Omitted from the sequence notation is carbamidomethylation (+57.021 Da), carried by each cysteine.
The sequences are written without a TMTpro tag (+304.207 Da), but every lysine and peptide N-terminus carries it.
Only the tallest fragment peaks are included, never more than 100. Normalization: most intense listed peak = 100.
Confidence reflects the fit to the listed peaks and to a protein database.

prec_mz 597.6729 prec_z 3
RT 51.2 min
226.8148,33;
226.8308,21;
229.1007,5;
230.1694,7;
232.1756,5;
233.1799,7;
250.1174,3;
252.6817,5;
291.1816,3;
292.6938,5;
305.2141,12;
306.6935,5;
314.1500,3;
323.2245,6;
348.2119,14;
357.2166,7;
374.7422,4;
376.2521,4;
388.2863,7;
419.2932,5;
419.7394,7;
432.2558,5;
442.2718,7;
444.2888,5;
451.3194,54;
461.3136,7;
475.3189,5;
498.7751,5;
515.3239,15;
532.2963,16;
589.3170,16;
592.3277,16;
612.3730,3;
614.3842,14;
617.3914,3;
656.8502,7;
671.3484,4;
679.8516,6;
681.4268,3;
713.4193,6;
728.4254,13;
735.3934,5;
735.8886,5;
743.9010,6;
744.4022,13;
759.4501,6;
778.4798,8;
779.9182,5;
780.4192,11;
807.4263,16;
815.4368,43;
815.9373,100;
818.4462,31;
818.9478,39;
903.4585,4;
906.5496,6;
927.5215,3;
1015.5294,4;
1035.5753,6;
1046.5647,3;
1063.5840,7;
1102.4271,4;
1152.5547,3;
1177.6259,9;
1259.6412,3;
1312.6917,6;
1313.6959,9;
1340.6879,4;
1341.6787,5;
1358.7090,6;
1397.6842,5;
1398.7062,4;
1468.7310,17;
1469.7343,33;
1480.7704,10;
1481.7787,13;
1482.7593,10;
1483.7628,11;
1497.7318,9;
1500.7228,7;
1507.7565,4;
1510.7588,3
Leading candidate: RAPFSAENYK - secure
Molecular formula: C69[13C]14H129N17[15N]4O22 | Precursor mass error: -0.2 ppm | Backbone bonds with an ion: 6 of 9 | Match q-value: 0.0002 | Protein match: Ferrochelatase (hemH, Q6MHT3) | Protein positions: 55-64 | Order not fixed by the main ion series: A2-F4, A6-E7
Matched peaks: 451.3194 y1 +K, 614.3842 y2 +Y, 728.4254 y3 +N, 1015.5294 y6 +SAE, 461.3136 b1 +R, 432.2558 b5++, 1063.5840 b7 +AE, 532.2963 b7++, 1177.6259 b8 +N, 589.3170 b8++, 1340.6879 b9 +Y, 1312.6917 y9-H2O, 656.8502 y9-H2O++, 515.3239 b2-NH3, 612.3730 b3-NH3, 306.6935 b3-NH3++, 759.4501 b4-NH3, 1046.5647 b7-NH3, 305.2141 tag ion, 1313.6959 y9-H2O 13C

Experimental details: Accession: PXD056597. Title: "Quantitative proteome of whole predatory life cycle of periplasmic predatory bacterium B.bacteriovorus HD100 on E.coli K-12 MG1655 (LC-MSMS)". Sample origin: Bdellovibrio bacteriovorus HD100. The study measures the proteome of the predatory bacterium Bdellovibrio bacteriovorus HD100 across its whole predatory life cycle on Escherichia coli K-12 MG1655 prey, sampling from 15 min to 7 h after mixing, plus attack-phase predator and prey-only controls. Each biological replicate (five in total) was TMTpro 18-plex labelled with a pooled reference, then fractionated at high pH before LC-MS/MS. Experimental condition: strain: HD100 and K-12 MG1655; material: cell pellet; genotype: wild type; medium: Ca/HEPES buffer. Protease: trypsin. Measured on Orbitrap Fusion Lumos.